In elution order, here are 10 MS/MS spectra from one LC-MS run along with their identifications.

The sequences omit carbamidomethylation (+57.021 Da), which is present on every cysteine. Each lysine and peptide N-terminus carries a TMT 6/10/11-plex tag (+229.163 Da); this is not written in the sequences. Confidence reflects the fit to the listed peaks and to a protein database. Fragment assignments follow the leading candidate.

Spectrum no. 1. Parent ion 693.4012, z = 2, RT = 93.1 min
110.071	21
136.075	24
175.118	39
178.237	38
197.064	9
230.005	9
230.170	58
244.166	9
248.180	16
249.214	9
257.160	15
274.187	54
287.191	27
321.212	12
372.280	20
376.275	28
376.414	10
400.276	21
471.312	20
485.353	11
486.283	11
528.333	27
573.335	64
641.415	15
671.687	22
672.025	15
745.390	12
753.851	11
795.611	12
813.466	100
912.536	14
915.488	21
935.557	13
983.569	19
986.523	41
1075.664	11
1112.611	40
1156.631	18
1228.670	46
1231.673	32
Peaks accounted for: 175.118: y(1), 274.187: y(2), 573.335: y(5), 745.390: y(7), 915.488: y(9), 986.523: y(10), 287.191: b(1), 400.276: b(2), 471.312: b(3), 528.333: b(4), 641.415: b(5), 813.466: b(7), 912.536: b(8), 983.569: b(9), 1112.611: b(10), 257.160: y(2)-NH3, 372.280: a(2), 230.170: tag ion
Peptide matches:
  GIAGLGDVAEVR | 99%
Theoretical neutral mass: 1384.7877 Da
Explained intensity: 61%
Backbone bonds with an ion: 10 of 11
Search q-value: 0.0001
Taxon: Felis catus
Precursor neutral mass: 1384.788 Da

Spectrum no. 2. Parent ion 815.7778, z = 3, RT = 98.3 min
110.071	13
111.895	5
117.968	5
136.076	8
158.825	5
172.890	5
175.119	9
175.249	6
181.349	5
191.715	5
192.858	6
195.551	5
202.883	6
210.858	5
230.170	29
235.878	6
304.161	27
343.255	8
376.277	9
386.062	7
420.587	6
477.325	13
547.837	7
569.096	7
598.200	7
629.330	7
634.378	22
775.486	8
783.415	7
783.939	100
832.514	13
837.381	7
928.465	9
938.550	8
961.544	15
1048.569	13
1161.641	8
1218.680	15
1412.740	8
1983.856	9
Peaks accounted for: 376.277: y(1), 477.325: y(2), 775.486: y(5), 832.514: y(6), 961.544: y(7), 634.378: b(4), 1048.569: b(8), 1161.641: b(9), 1218.680: b(10), 928.465: b(16)++, 110.071: immonium H, 136.076: immonium Y, 230.170: tag ion
Peptide matches:
  FIGSPPGYIGHEEGGQLTK | 98%
Theoretical neutral mass: 2444.3106 Da
Explained intensity: 38%
Backbone bonds with an ion: 10 of 18
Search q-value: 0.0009
Taxon: Felis catus
Precursor neutral mass: 2444.312 Da

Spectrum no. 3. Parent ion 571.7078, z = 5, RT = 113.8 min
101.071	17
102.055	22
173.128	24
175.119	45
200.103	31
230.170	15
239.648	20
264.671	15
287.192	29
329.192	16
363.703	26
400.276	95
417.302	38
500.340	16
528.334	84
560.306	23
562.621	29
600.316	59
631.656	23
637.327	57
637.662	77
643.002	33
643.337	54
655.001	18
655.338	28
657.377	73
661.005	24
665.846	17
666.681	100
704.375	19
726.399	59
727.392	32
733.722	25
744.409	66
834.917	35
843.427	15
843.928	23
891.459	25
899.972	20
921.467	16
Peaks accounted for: 175.119: y(1), 239.648: y(3)++, 560.306: y(8)++, 843.427: y(13)++, 562.621: y(13)+++, 899.972: y(14)++, 600.316: y(14)+++, 643.002: y(15)+++, 666.681: y(16)+++, 704.375: y(17)+++, 287.192: b(1), 400.276: b(2), 528.334: b(3), 657.377: b(4), 744.409: b(5), 665.846: y(10)-NH3++, 834.917: y(13)-NH3++, 891.459: y(14)-NH3++, 726.399: b(5)-H2O, 500.340: a(3), 200.103: int AQ, 101.071: immonium Q, 102.055: immonium E, 230.170: tag ion, 643.337: y(15)+++ M+1, 843.928: y(13)++ M+1
Peptide matches:
  GLQESLAQLNSHLDRQVEEFRR | 99%
Theoretical neutral mass: 2853.5048 Da
Explained intensity: 71%
Backbone bonds with an ion: 12 of 21
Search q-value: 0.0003
Taxon: Felis catus
Precursor neutral mass: 2853.503 Da

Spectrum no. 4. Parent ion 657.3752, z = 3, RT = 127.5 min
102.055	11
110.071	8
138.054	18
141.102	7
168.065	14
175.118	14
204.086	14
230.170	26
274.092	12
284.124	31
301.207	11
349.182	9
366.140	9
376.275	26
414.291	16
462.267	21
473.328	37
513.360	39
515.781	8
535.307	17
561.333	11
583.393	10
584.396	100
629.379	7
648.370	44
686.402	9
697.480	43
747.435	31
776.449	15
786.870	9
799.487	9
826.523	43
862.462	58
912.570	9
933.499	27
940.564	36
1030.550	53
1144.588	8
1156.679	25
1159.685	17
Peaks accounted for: 175.118: y(1), 349.182: y(3), 462.267: y(4), 561.333: y(5), 648.370: y(6), 747.435: y(7), 862.462: y(8), 933.499: y(9), 1030.550: y(10), 515.781: y(10)++, 1144.588: y(11), 301.207: b(1), 414.291: b(2), 513.360: b(3), 584.396: b(4), 697.480: b(5), 826.523: b(6), 940.564: b(7), 912.570: a(7), 284.124: int PAD, 102.055: immonium E, 230.170: tag ion
Peptide matches:
  AIVAIENPADVSVISSR | 99%
Theoretical neutral mass: 1969.1047 Da
Explained intensity: 71%
Backbone bonds with an ion: 15 of 16
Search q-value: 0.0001
Taxon: Felis catus
Precursor neutral mass: 1969.104 Da

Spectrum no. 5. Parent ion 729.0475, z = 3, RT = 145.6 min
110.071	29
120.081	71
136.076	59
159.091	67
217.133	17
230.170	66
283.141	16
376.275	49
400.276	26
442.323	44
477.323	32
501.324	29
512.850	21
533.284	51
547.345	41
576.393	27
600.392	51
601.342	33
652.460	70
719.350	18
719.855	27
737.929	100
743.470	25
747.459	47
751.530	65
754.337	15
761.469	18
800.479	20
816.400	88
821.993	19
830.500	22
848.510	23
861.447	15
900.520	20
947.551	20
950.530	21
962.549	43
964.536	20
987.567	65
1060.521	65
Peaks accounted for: 533.284: y(4), 719.350: y(6), 816.400: y(7), 1060.521: y(9), 400.276: b(2), 501.324: b(3), 600.392: b(4), 747.459: b(5), 848.510: b(6), 962.549: b(7), 830.500: b(6)-H2O, 120.081: immonium F, 136.076: immonium Y, 230.170: tag ion
Peptide matches:
  AVTVFTNYPFPGEPFNR | 99%
Theoretical neutral mass: 2184.1207 Da
Explained intensity: 42%
Backbone bonds with an ion: 10 of 16
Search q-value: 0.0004
Taxon: Felis catus
Precursor neutral mass: 2184.121 Da
Probably co-isolated: LVPLVQATFPENAVTK (3+), giving 376.275: y(1), 442.323: b(2), 477.323: y(2), 576.393: y(3), 652.460: b(4), 751.530: b(5), 761.469: y(5), 987.567: y(7)

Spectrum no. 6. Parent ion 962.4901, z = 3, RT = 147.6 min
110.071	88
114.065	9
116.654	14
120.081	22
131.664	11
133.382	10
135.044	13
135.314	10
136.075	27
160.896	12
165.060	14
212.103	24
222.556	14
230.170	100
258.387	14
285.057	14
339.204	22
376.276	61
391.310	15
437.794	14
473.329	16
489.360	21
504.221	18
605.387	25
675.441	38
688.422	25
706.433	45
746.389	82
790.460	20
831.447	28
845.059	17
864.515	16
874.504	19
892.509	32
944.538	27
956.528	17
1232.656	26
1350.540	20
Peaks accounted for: 376.276: y(1), 489.360: y(2), 675.441: y(3), 790.460: y(4), 605.387: b(3), 706.433: b(4), 892.509: b(5), 1232.656: b(8), 688.422: b(4)-H2O, 874.504: b(5)-H2O, 864.515: a(5), 212.103: int PN, 110.071: immonium H, 120.081: immonium F, 136.075: immonium Y, 230.170: tag ion
Peptide matches:
  VYITWPNEHYSEFEADWLK | 90%
Theoretical neutral mass: 2884.4478 Da
Explained intensity: 59%
Backbone bonds with an ion: 8 of 18
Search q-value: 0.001
Taxon: Felis catus
Precursor neutral mass: 2884.448 Da

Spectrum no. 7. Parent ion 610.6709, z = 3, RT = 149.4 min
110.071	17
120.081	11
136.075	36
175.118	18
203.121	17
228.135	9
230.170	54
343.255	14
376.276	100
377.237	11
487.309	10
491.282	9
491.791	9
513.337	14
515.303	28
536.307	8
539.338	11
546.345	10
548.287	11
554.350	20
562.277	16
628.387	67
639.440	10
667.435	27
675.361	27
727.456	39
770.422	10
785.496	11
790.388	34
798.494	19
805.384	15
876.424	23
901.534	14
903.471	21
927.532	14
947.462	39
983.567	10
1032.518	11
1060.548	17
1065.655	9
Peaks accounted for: 175.118: y(1), 562.277: y(4), 675.361: y(5), 790.388: y(6), 903.471: y(7), 1032.518: y(8), 515.303: b(3), 628.387: b(4), 727.456: b(5), 798.494: b(6), 927.532: b(7), 487.309: a(3), 230.170: tag ion
Peptide matches:
  DGLLVAELDLNLCR | 99%
Theoretical neutral mass: 1828.9920 Da
Explained intensity: 42%
Backbone bonds with an ion: 9 of 13
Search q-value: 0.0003
Taxon: Felis catus
Precursor neutral mass: 1828.991 Da

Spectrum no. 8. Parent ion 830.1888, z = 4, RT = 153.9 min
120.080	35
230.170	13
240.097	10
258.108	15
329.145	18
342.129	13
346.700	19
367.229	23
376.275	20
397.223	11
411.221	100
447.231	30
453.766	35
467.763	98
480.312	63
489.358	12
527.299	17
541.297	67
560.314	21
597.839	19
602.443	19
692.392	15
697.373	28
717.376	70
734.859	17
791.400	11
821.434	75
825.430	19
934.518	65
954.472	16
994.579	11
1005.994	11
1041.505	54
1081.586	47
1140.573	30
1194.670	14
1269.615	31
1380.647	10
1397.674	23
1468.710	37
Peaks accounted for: 447.231: y(4), 560.314: y(5), 697.373: y(6), 825.430: y(7), 954.472: y(8), 1041.505: y(9), 1140.573: y(10), 1269.615: y(11), 1397.674: y(12), 1468.710: y(13), 734.859: y(13)++, 791.400: y(14)++, 1005.994: y(18)++, 367.229: b(1), 480.312: b(2), 692.392: b(4), 346.700: b(4)++, 821.434: b(5), 411.221: b(5)++, 934.518: b(6), 467.763: b(6)++, 1081.586: b(7), 541.297: b(7)++, 1194.670: b(8), 597.839: b(8)++, 1380.647: y(12)-NH3, 240.097: int EQ-H2O, 258.108: int EQ, 329.145: int AEQ, 342.129: int PDE, 120.080: immonium F, 230.170: tag ion
Peptide matches:
  HIPDEIFLLTAEQIAQEVSEQHLSQGR | 99%
Theoretical neutral mass: 3316.7255 Da
Explained intensity: 84%
Backbone bonds with an ion: 19 of 26
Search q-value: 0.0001
Taxon: Felis catus
Precursor neutral mass: 3316.726 Da

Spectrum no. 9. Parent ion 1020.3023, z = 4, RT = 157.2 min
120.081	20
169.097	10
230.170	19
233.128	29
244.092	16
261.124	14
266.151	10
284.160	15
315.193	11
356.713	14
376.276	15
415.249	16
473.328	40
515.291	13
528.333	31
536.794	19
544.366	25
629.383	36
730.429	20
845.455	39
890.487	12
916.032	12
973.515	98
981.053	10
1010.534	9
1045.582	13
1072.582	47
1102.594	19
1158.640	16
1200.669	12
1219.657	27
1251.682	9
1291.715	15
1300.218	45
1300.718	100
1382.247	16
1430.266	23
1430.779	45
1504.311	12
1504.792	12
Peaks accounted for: 515.291: y(5), 916.032: y(14)++, 1158.640: y(18)++, 1251.682: y(20)++, 1300.218: y(21)++, 1430.266: y(23)++, 415.249: b(2), 528.333: b(3), 629.383: b(4), 730.429: b(5), 845.455: b(6), 973.515: b(7), 1072.582: b(8), 1219.657: b(9), 1291.715: y(21)-NH3++, 233.128: int PY-CO, 244.092: int DQ, 261.124: int PY, 266.151: int PSV-H2O, 284.160: int PSV, 120.081: immonium F, 230.170: tag ion, 1300.718: y(21)++ M+1, 1430.779: y(23)++ M+1
Peptide matches:
  GQLTTDQVFPYPSVLNEEQTQFLKELVGPVSR | 90%
Theoretical neutral mass: 4077.1828 Da
Explained intensity: 74%
Backbone bonds with an ion: 13 of 31
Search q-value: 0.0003
Taxon: Felis catus
Precursor neutral mass: 4077.180 Da

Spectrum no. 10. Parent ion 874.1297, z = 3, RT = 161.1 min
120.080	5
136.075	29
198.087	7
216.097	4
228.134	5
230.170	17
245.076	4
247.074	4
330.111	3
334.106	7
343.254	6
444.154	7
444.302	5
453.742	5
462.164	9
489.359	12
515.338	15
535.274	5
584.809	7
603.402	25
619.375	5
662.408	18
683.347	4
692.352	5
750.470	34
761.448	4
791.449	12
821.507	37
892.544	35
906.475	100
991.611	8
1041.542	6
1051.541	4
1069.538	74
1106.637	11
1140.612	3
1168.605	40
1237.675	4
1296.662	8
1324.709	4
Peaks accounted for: 489.359: y(2), 603.402: y(3), 750.470: y(4), 821.507: y(5), 892.544: y(6), 991.611: y(7), 1106.637: y(8), 1237.675: y(9), 1324.709: y(10), 343.254: b(1), 444.302: b(2), 515.338: b(3), 662.408: b(4), 791.449: b(5), 906.475: b(6), 1069.538: b(7), 1168.605: b(8), 1296.662: b(9), 1041.542: a(7), 1140.612: a(8), 198.087: int QS-H2O, 216.097: int QS, 228.134: int VQ, 245.076: int ED, 247.074: int MD, 334.106: int SMD, 462.164: int QSMD, 619.375: int FNK, 120.080: immonium F, 136.075: immonium Y, 230.170: tag ion
Peptide matches:
  ITAFEDYVQSMDVAAFNKI | 99%
Theoretical neutral mass: 2619.3660 Da
Explained intensity: 93%
Backbone bonds with an ion: 17 of 18
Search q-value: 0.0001
Taxon: Felis catus
Precursor neutral mass: 2619.367 Da

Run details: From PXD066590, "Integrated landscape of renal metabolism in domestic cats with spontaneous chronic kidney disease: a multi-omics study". The sample originates from Felis catus. Sample details: material: kidney medulla. Proteins were subjected to digestion with trypsin. The peptides were measured on Orbitrap Fusion Lumos.